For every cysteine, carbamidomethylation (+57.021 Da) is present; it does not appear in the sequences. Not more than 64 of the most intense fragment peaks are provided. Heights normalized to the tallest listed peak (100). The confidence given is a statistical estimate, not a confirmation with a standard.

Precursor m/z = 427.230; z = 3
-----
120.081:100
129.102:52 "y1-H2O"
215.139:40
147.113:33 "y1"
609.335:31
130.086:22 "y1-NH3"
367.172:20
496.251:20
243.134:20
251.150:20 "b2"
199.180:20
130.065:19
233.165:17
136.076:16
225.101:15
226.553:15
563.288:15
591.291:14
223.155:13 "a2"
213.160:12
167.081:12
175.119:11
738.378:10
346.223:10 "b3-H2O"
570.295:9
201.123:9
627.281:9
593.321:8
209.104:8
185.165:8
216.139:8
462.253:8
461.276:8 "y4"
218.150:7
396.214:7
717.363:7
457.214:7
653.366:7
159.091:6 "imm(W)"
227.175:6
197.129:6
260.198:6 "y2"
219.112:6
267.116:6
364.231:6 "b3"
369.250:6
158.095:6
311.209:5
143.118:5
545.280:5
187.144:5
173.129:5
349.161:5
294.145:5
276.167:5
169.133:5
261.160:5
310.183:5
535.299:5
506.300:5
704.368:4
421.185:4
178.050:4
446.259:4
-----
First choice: HLLEGT[Dehydrated]WNSLK [about even, 50%]; else HLLE[Dehydrated]GTWNSLK [less likely, 25%]; else HLLEGTWNS[Dehydrated]LK [less likely, 10%]; else something else [less likely, 15%]
Too few site-determining ions to place the modification firmly.
Observed mass: 1278.668 Da

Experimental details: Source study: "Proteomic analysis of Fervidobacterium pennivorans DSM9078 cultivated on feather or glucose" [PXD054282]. Species sampled: Fervidobacterium pennivorans DSM 9078. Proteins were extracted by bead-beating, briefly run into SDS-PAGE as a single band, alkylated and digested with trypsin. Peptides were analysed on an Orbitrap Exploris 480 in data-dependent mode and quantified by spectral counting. Cleaved with trypsin. Recorded on Orbitrap Exploris 480.